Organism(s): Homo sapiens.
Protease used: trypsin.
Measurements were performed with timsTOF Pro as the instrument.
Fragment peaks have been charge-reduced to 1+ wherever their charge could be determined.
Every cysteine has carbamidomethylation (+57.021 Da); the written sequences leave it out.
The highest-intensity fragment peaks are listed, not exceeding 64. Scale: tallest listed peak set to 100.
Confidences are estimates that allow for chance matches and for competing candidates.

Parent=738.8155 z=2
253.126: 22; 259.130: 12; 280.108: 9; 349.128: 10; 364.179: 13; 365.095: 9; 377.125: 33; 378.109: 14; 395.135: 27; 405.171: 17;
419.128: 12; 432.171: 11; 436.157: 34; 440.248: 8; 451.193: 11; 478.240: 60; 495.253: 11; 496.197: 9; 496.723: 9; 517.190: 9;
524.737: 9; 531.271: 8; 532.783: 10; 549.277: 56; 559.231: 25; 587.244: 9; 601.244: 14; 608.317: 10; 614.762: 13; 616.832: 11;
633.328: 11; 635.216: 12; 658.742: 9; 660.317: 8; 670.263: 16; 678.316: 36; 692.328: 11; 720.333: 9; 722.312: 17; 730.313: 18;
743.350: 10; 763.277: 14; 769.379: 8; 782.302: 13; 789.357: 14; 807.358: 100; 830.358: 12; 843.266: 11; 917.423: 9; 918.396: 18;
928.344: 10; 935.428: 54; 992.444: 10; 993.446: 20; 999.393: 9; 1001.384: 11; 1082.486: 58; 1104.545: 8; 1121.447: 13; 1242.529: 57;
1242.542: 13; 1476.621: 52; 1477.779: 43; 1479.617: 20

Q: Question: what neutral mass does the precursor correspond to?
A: The expression (m/z − 1.00728) × 2 evaluates to 1475.616 Da.

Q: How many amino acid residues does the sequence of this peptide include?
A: It has 12 residues.

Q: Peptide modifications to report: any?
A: The answer is no.

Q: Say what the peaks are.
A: y2 = 253.126, b3-H2O = 377.125, b3 = 395.135, y4 = 478.240, y5 = 549.277, y6-H2O = 660.317, b5 = 670.263, y6 = 678.316, precursor-NH3 2+ = 730.313, y7-H2O = 789.357, y7 = 807.358, y8-H2O = 917.423, y8-NH3 = 918.396, b7 = 928.344, y8 = 935.428, b8 = 999.393, y9 = 1082.486, y10 = 1242.529, precursor = 1476.621

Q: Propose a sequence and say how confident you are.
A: {"FSCFQEEAPQPH": "99%"}